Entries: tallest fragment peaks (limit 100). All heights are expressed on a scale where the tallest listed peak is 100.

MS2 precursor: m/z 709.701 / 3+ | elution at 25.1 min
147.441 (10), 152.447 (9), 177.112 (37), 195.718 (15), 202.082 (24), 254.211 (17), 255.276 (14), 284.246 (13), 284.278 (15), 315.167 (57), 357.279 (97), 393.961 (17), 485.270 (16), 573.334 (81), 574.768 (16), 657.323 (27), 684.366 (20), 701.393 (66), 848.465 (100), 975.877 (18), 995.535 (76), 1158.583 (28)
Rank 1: NSLLDNIQAYFFQAQNIK - 90%
PTMs: none | Calculated monoisotopic mass: 2126.0797 Da | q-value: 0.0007
Matched peaks:
- 202.082: b2
- 315.167: b3
- 485.270: y4-17
- 573.334: y5
- 657.323: b6
- 684.366: y6-17
- 701.393: y6
- 848.465: y7
- 995.535: y8
- 1158.583: y9

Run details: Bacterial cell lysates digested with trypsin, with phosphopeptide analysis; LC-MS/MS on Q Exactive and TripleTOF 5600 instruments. Conditions of this sample: organism: Helicobacter pylori. The digestion used trypsin.